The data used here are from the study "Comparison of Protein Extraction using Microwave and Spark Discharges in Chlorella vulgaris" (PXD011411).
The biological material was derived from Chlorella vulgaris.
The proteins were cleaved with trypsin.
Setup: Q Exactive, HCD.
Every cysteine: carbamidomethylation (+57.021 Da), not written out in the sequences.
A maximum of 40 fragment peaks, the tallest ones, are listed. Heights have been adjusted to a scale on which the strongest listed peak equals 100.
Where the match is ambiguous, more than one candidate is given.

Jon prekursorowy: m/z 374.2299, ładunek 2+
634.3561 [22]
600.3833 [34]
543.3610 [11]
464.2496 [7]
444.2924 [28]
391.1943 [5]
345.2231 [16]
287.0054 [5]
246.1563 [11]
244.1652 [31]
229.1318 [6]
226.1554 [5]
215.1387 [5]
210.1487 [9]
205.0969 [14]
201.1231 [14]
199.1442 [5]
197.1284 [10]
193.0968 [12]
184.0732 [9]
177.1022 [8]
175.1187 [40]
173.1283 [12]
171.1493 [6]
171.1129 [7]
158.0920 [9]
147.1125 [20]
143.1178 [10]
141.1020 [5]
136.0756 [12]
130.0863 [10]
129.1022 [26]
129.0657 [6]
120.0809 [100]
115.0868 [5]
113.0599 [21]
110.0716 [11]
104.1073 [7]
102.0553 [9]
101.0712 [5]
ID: FGVVVAR
Match confidence: firm
Mods: none | Matched intensity: 52% | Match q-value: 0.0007 | Species: Chlorella vulgaris | Neutral mass: 746.445 Da | Residues the ladder does not order: none
Marked peaks:
Imm-F	120.0809
internal VA-CO	143.1178
y1-NH3	158.0920
internal VA	171.1129
internal VV-CO	171.1493
y1	175.1187
a2	177.1022
internal VV	199.1442
b2	205.0969
y2-NH3	229.1318
y2	246.1563
y3	345.2231
y4	444.2924
y5	543.3610
y6	600.3833